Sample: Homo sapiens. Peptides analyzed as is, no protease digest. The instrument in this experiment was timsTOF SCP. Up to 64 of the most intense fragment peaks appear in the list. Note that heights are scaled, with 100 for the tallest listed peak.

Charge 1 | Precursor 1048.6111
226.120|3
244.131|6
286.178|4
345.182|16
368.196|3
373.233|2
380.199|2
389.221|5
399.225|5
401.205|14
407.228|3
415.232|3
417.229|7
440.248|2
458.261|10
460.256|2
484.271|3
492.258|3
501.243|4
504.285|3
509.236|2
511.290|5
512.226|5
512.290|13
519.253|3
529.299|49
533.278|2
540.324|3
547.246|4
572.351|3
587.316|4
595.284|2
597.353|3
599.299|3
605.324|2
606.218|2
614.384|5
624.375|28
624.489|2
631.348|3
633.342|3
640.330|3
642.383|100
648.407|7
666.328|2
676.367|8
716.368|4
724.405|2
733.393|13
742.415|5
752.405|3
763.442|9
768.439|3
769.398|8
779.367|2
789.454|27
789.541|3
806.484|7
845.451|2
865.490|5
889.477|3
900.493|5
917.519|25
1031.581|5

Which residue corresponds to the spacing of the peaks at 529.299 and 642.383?
Subtraction gives 113.084, which matches the residue mass of leucine or isoleucine (L/I) (113.084).

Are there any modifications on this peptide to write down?
No, there is none to report.

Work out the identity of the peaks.
y3 407.228
y5 648.407
y6 763.442
b3 286.178
b4 401.205
b5 529.299
b6 642.383
b7 789.454
b8 917.519
y3-H2O 389.221
b5-H2O 511.290
b6-H2O 624.375
b8-NH3 900.493
a6 614.384
precursor-NH3 1031.581
DK internal 244.131
TDK internal 345.182
ITDK internal 458.261
DKIF internal 504.285

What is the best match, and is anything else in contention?
AITDKIFQI - 99%

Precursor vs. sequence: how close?
Against the calculated m/z of 1048.6037, the error is +7.0 ppm.

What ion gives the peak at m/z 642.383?
The signal at m/z 642.383 is annotated b6: the first 6 residues (AITDKI), charge 1+.